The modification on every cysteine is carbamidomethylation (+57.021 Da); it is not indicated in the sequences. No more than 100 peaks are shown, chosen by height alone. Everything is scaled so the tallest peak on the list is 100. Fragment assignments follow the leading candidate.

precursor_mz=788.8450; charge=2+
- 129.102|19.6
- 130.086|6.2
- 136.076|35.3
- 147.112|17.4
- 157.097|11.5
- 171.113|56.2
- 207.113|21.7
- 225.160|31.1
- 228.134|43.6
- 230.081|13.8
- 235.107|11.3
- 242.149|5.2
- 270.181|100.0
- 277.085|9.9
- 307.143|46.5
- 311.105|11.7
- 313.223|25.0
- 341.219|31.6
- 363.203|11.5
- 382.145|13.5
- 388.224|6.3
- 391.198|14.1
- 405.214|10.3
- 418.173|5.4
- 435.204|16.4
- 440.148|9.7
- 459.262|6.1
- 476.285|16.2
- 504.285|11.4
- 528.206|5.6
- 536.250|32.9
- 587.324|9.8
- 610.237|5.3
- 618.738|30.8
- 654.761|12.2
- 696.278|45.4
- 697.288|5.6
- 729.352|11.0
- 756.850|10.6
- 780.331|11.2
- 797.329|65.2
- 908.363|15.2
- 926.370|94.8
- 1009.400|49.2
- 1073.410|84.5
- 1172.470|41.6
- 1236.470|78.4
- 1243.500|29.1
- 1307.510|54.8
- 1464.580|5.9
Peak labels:
270.18 b3
926.37 y7
1073.41 y8
1236.47 y9
797.33 y6
171.11 b2
1307.51 y10
307.14 y2
696.28 y5
228.13 int. GVA
1172.47 y9-CH4SO
136.08 imm Y
536.25 y4
341.22 b4
618.74 y9++
313.22 a4
207.11 int. AY-CO
129.10 y1-H2O
147.11 y1
435.20 y3
476.29 a5
908.36 y7-H2O
391.20 int. GVAY
382.15 int. AYM(ox)
311.11 int. YM(ox)
157.10 int. GV
504.29 b5
235.11 int. AY
780.33 parent-NH3++
756.85 parent-CH4SO++
277.09 int. M(ox)E
440.15 int. YM(ox)E
130.09 y1-NH3
528.21 y8-H2O++
418.17 y3-NH3
Putative peptide: IGVAYM(ox)ETCTQCK
ID confidence: near certain, 99%
PTMs: oxidation on M6 | Theoretical neutral mass: 1575.6731 Da | Error: +1.5 ppm | Cleavages seen: 11 of 12 | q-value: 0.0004 | Observed mass: 1575.675 Da

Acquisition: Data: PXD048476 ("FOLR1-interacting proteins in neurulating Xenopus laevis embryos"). The biological source of the sample is Xenopus laevis. Digestion was done with trypsin. Spectrometer: Q Exactive.